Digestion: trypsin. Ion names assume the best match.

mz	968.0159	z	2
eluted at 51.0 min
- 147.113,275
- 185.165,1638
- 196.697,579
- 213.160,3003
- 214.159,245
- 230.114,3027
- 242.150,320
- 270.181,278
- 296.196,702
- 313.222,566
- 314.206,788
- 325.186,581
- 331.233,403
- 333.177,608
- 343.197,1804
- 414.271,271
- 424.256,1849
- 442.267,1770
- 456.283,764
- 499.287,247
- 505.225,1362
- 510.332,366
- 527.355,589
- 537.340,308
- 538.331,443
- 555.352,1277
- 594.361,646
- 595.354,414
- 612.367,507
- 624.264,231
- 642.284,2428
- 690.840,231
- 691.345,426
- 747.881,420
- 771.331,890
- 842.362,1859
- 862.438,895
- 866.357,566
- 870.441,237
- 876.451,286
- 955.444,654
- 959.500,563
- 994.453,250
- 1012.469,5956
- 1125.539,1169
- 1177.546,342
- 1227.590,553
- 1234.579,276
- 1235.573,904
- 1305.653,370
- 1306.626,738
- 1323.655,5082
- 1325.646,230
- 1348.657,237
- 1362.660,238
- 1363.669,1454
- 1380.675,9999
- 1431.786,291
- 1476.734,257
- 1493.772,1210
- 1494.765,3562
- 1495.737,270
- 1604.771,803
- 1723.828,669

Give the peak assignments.
y1 147.113, y3 333.177, y5 505.225, y6 642.284, y7 771.331, y8 842.362, y9 955.444, y10 1012.469, y13 1323.655, y14 1380.675, y14++ 690.840, y15 1493.772, b2 213.160, b3 314.206, b4 442.267, b5 555.352, b6 612.367, y10-H2O 994.453, y13-H2O 1305.653, y13-NH3 1306.626, y14-H2O 1362.660, y15-NH3 1476.734, b3-H2O 296.196, b4-H2O 424.256, b5-H2O 537.340, b6-H2O 594.361, a2 185.165, a4 414.271, a5 527.355, prec-NH3++ 959.500, internal TQ 230.114, internal QL 242.150, internal LTQ-H2O 325.186, internal LTQ 343.197, internal LTQL 456.283

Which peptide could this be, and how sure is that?
VLTQLGPTIGLAEHGDADK
Probability: 99%